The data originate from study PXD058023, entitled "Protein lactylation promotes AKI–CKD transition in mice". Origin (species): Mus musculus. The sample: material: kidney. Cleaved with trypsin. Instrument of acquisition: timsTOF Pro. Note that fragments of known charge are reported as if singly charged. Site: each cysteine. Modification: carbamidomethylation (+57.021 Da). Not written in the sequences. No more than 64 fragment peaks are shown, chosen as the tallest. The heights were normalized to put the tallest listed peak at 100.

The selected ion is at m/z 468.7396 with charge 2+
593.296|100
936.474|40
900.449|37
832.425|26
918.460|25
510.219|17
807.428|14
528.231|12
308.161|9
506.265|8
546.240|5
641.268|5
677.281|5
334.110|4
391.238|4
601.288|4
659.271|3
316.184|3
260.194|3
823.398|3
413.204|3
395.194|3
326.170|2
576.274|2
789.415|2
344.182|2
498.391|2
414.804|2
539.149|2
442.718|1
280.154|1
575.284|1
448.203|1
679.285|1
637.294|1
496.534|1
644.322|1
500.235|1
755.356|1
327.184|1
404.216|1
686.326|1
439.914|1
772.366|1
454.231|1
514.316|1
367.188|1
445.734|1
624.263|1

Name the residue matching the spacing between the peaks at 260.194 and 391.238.
The spacing comes out at 131.044. That corresponds to methionine (M), residue mass 131.040.

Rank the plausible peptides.
- EK(+86.04)SDMLK	0.90

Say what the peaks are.
593.296 (y5), 936.474 (parent), 807.428 (y6), 528.231 (b4-H2O), 506.265 (y4), 546.240 (b4), 677.281 (b5), 334.110 (internal SDM), 391.238 (y3), 659.271 (b5-H2O), 316.184 (a2), 260.194 (y2), 413.204 (b3-H2O), 326.170 (b2-H2O), 576.274 (y5-NH3), 789.415 (y6-H2O), 344.182 (b2), 575.284 (y5-H2O), 404.216 (y6^2+)